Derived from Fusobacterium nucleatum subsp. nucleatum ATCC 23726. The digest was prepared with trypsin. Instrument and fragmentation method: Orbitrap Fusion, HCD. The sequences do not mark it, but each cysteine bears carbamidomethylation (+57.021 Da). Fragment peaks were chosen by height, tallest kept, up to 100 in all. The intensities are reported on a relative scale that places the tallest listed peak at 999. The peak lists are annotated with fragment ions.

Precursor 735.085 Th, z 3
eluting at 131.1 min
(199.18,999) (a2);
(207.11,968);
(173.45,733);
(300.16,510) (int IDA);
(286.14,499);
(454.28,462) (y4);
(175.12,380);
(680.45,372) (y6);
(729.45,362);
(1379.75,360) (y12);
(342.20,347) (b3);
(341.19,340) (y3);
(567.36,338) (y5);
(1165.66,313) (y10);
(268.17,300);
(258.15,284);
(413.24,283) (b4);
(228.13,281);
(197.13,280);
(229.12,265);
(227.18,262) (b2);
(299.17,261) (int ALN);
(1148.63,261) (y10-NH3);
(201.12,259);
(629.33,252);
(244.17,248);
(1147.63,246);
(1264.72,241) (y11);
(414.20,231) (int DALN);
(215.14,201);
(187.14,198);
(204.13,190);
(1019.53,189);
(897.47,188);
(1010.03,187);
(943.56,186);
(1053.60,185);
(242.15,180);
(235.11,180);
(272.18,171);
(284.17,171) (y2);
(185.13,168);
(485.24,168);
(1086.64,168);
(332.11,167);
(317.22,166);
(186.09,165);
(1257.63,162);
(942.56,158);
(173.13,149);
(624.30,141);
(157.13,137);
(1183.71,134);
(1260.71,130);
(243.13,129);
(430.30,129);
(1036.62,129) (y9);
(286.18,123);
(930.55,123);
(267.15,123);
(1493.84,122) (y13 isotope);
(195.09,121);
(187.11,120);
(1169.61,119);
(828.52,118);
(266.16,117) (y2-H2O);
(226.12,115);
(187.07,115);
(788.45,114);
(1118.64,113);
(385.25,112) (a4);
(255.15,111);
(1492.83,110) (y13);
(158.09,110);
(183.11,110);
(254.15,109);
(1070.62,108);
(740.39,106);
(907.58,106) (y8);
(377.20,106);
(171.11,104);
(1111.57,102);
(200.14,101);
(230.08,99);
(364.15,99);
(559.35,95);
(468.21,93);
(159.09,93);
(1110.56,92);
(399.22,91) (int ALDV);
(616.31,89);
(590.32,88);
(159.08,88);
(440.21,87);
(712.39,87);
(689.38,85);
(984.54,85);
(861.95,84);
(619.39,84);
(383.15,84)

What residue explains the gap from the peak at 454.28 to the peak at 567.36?
Taking the difference yields 113.08, in agreement with leucine or isoleucine (L/I), residue mass 113.08.

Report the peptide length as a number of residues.
The peptide is 20 residues long.

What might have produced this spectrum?
IIDALNALDVEENILILGHK [confident]